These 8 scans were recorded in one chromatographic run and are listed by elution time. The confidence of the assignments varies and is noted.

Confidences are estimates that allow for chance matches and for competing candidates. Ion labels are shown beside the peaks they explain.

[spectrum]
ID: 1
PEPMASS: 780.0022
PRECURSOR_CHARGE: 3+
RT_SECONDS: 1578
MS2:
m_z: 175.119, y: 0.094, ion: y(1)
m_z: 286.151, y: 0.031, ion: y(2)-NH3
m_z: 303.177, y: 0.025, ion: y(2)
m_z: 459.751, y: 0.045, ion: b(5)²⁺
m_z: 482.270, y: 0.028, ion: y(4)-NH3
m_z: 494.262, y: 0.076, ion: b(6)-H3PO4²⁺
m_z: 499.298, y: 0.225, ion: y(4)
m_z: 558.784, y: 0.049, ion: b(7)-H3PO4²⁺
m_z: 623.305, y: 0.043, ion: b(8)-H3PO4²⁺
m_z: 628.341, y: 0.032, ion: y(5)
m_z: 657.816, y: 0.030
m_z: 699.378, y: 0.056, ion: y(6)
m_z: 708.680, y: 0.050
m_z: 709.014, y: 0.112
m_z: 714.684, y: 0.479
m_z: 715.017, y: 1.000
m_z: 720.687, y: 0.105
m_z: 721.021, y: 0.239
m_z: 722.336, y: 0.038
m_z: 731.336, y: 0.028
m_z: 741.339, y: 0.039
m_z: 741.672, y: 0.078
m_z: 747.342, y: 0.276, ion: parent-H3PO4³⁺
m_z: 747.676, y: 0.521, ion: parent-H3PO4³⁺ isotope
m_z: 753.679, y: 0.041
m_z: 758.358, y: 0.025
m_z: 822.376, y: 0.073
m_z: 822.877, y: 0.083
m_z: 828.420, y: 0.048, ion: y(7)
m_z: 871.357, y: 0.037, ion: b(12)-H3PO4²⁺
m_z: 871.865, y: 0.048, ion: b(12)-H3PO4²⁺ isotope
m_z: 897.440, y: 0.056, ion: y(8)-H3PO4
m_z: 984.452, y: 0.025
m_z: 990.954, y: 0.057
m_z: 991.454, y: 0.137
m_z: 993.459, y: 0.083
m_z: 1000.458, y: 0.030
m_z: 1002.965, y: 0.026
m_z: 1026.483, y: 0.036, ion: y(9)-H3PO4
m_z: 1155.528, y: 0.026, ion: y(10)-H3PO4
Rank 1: [+304.2071]-QAREES[+79.9663]EES[+79.9663]EAEPVQR
How sure: 99%
Calculated mass: 2336.9848 Da
Bond coverage: 7 of 15
Taxon: Homo sapiens

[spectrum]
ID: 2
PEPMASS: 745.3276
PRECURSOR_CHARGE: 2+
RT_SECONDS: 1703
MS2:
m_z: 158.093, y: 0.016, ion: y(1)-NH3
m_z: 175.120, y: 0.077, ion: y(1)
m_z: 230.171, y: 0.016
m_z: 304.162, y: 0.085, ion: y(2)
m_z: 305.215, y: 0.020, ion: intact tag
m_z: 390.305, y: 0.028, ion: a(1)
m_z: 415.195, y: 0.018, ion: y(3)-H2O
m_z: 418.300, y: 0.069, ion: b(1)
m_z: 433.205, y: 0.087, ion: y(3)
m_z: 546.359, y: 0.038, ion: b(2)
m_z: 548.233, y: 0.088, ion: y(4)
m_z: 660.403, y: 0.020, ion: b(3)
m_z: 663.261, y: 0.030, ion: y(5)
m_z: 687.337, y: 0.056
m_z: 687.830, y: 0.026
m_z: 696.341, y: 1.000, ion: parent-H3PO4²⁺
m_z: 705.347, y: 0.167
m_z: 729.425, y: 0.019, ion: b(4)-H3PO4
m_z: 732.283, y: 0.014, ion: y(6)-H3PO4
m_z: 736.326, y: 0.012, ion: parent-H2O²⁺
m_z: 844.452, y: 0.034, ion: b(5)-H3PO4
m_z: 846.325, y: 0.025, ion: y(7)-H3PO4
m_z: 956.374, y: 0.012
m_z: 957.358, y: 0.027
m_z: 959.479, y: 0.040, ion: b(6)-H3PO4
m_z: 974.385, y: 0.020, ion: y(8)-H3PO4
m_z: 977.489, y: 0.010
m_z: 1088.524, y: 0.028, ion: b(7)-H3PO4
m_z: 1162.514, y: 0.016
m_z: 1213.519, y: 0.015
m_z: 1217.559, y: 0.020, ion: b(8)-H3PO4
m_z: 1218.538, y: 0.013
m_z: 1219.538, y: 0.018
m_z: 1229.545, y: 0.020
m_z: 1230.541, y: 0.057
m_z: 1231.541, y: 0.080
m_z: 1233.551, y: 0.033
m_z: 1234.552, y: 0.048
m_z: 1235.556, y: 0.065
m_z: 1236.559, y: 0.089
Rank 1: [+304.2071]-IQNS[+79.9663]DDEER
How sure: 99%
Calculated mass: 1488.6418 Da
Bond coverage: 8 of 8
Taxon: Homo sapiens

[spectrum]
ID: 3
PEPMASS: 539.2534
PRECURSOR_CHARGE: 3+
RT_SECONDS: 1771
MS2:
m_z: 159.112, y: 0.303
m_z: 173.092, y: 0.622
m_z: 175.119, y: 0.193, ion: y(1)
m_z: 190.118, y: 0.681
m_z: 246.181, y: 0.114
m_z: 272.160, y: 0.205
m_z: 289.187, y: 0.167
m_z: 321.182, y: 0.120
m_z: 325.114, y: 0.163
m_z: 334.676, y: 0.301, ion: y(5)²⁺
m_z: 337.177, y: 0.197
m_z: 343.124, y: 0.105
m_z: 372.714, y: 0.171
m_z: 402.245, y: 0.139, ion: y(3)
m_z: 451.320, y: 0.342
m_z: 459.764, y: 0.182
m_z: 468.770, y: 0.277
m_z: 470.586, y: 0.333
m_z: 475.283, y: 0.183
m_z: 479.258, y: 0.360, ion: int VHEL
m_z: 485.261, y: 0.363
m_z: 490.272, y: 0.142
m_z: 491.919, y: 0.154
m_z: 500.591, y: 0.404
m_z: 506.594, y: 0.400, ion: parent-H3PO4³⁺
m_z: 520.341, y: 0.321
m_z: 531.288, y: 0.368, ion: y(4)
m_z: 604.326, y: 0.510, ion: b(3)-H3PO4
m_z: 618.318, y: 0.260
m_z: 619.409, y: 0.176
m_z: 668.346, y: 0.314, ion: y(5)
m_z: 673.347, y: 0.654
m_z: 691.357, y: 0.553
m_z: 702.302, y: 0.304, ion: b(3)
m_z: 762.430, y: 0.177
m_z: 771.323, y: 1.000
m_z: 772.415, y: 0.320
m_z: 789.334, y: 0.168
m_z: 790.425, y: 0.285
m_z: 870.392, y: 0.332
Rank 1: [+304.2071]-ETS[+79.9663]M[+15.9949]VHELNR
How sure: 75%
Alternatives: [+304.2071]-ET[+79.9663]SM[+15.9949]VHELNR, 25%
These differ only in where the modification sits.
Taxon: Homo sapiens

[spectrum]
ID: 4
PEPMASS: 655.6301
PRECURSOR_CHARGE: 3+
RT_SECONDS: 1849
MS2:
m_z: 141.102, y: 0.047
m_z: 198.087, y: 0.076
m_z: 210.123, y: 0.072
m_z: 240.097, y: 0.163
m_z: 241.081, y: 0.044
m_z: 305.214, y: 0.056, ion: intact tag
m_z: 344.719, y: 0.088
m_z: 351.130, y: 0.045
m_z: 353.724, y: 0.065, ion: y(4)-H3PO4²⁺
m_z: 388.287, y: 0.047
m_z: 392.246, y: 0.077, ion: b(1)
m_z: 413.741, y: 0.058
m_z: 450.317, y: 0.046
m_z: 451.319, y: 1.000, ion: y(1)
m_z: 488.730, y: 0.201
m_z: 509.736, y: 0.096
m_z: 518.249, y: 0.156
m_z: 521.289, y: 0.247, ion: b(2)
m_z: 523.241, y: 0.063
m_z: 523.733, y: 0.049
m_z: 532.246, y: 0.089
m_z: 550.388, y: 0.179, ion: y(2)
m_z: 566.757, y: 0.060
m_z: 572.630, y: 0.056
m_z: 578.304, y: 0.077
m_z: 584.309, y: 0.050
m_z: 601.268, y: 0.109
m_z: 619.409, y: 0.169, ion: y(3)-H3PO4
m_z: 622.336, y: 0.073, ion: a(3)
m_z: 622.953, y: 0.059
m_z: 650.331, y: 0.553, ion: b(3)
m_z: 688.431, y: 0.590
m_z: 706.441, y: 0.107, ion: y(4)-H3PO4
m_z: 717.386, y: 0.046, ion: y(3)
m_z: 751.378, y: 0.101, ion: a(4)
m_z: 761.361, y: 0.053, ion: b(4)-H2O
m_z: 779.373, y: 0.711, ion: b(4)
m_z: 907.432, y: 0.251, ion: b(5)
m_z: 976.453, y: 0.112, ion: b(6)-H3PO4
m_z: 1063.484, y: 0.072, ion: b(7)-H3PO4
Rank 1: [+304.2071]-SEEEQS[+79.9663]SSS[+79.9663]VK[+304.2071]
How sure: 95%
Calculated mass: 1963.8674 Da
Bond coverage: 8 of 10
Taxon: Homo sapiens

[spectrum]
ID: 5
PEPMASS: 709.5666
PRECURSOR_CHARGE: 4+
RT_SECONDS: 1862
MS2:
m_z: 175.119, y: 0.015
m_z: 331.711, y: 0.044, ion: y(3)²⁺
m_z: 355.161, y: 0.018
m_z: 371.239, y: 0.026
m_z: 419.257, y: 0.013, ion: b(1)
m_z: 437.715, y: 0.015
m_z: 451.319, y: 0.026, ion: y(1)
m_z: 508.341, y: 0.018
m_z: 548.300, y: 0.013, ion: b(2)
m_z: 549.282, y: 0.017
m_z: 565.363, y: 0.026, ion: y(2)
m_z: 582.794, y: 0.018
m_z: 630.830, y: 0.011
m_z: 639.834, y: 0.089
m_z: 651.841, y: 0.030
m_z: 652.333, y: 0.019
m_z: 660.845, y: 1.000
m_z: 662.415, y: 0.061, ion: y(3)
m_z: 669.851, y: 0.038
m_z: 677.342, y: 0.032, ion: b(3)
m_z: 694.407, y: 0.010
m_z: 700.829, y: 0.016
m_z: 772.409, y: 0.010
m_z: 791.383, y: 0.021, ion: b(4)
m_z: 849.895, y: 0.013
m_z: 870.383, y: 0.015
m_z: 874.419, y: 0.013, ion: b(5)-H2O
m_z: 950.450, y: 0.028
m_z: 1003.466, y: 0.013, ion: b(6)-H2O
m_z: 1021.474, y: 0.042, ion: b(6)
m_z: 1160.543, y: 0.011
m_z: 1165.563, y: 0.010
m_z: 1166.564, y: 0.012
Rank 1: [+304.2071]-NEENTEPGAESS[+79.9663]ENADDPNK[+304.2071]
How sure: 40%
Alternatives: [+304.2071]-NEENTEPGAES[+79.9663]SENADDPNK[+304.2071], 40%; anything else, 20%
These differ only in where the modification sits.
Taxon: Homo sapiens

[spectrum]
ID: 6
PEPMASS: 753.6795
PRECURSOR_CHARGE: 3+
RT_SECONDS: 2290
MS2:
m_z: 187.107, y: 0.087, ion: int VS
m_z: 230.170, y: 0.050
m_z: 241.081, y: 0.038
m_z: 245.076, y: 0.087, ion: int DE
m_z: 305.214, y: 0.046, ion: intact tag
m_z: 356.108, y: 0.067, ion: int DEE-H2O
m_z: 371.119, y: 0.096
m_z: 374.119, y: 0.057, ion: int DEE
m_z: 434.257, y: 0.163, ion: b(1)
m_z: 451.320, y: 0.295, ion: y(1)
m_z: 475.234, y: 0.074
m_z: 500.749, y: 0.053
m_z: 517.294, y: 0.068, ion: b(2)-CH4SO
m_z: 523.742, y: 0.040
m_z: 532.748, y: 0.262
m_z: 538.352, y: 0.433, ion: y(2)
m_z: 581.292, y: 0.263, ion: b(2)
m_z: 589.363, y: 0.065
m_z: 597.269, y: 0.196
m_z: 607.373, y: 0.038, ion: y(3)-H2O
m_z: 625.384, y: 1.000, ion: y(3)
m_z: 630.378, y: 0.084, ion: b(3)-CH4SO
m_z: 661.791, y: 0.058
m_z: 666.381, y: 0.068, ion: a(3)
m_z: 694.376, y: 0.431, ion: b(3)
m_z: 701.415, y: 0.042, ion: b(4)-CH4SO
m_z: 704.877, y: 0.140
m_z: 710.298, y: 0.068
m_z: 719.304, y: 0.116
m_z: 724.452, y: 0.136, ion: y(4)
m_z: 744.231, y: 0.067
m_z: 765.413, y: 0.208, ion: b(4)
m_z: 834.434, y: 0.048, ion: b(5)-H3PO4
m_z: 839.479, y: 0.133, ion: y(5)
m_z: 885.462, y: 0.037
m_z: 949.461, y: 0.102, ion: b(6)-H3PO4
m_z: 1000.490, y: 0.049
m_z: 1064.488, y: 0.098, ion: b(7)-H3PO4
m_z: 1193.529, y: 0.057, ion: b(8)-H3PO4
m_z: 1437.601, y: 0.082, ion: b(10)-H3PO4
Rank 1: [+304.2071]-EM[+15.9949]LAS[+79.9663]DDEEDVSSK[+304.2071]
How sure: 99%
Calculated mass: 2258.0158 Da
Bond coverage: 9 of 13
Taxon: Homo sapiens

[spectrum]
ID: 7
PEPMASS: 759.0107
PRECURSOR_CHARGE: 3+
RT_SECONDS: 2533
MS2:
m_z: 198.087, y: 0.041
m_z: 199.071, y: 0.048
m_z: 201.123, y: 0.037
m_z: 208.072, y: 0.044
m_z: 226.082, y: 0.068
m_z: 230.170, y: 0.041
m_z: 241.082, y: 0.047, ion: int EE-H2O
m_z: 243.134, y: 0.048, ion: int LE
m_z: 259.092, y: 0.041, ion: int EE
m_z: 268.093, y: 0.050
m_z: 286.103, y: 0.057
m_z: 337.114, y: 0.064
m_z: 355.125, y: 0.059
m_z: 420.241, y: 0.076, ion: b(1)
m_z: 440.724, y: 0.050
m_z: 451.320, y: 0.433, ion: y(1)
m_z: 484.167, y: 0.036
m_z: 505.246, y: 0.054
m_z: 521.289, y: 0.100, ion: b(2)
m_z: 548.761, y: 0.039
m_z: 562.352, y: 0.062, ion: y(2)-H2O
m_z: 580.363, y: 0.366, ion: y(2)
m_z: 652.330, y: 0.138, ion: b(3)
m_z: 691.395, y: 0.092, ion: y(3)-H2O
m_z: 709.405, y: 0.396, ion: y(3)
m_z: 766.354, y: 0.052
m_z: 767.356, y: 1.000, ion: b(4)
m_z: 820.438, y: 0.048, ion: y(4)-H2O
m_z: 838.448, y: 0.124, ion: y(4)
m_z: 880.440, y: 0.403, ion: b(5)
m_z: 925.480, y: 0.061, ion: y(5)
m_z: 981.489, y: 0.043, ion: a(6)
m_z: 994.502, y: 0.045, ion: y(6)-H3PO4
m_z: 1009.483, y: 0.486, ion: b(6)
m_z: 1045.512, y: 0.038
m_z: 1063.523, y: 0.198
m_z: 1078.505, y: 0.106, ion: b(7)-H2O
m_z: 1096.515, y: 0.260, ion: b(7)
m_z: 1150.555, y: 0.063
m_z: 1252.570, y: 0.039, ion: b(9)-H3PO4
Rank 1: [+304.2071]-DTMDLESSS[+79.9663]SEEEK[+304.2071]
How sure: 75%
Alternatives: [+304.2071]-DTMDLESS[+79.9663]SSEEEK[+304.2071], 20%
These differ only in where the modification sits.
Taxon: Homo sapiens

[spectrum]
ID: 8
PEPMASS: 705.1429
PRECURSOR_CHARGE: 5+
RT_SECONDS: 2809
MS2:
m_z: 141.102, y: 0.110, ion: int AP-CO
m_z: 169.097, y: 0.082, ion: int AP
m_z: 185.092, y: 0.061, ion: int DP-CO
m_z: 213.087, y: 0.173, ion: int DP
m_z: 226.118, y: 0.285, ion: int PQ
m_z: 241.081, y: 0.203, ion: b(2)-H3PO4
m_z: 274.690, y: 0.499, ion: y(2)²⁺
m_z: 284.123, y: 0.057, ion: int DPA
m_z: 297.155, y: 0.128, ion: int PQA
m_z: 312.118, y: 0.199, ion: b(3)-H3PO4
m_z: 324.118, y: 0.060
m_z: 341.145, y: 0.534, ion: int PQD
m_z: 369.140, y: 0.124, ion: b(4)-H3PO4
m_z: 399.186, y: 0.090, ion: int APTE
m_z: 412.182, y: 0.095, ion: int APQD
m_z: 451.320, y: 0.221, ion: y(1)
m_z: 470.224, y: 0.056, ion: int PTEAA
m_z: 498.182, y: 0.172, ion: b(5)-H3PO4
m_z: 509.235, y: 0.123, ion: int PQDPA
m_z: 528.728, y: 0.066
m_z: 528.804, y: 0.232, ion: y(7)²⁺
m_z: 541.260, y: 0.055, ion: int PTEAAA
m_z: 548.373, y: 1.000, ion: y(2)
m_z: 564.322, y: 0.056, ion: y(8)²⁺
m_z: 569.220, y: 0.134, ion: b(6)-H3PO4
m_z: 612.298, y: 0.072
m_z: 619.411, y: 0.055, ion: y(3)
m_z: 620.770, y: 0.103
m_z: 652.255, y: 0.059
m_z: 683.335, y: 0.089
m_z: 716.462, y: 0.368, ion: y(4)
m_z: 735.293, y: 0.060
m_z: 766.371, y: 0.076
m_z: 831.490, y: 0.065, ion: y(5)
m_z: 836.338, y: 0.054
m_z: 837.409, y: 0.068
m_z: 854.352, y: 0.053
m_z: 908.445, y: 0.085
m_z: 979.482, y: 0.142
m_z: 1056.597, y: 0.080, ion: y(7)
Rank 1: [+42.0106]-S[+79.9663]EAGEATTTTTTTLPQAPTEAAAAAPQDPAPK[+304.2071]
How sure: 90%
Calculated mass: 3520.6783 Da
Bond coverage: 7 of 31
Taxon: Homo sapiens

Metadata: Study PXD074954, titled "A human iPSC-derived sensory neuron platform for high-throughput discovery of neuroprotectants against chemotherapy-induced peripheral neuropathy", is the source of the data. The specimen is from Homo sapiens. The study builds a human iPSC-derived sensory neuron model of paclitaxel-induced axon degeneration and screens kinase inhibitors for neuroprotection, identifying STE20 kinases (MAP4K4, MINK1, TNIK) as targets. This dataset holds the 24 high-pH reversed-phase fractions of one TMTpro 18plex phosphoproteome multiplex, in which the compared conditions are mixed within each run. Recorded for this sample: run type: fraction series; extract: Fe-NTA phosphopeptide enrichment; fraction: 17. Protease for the digest: trypsin. Data were collected with HCD fragmentation on Orbitrap Ascend.